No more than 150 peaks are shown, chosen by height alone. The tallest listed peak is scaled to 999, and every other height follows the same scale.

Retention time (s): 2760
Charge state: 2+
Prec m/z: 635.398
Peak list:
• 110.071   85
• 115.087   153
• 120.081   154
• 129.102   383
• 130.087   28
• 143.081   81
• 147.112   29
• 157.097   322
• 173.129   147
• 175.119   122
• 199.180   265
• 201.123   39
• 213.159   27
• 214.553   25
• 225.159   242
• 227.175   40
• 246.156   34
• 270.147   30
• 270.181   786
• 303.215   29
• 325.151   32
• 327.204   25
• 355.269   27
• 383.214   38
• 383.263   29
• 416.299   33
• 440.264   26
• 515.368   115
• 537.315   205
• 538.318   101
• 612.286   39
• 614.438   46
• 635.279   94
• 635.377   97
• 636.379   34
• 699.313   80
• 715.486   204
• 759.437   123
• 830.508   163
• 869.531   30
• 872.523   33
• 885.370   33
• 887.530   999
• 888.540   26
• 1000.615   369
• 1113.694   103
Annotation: 129.10 is a2 | 130.09 is y1-NH3 | 147.11 is y1 | 157.10 is b2 | 173.13 is internal-TV-CO | 199.18 is internal-LI-CO | 201.12 is internal-TV | 213.16 is internal-VL | 227.18 is internal-LI | 270.18 is b3 | 303.22 is y2 | 355.27 is a4 | 383.26 is b4 | 416.30 is y3 | 515.37 is y4 | 614.44 is y5 | 715.49 is y6 | 830.51 is y7 | 869.53 is y8-H2O | 887.53 is y8 | 888.54 is y8 isotope | 1000.62 is y9 | 1113.69 is y10
Possible sequences:
* GVLIGDTVVLRK (prob. 99%)
Monoisotopic mass: 1268.7816 Da
Intensity explained: 69%
Cleavages seen: 10 of 11
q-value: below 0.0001
Precursor neutral mass: 1268.781 Da

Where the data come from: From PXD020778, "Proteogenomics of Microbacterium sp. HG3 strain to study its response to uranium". Sample: Microbacterium sp. Experimental condition: strain: HG3. The proteins were cleaved with trypsin. The data come from Q Exactive HF.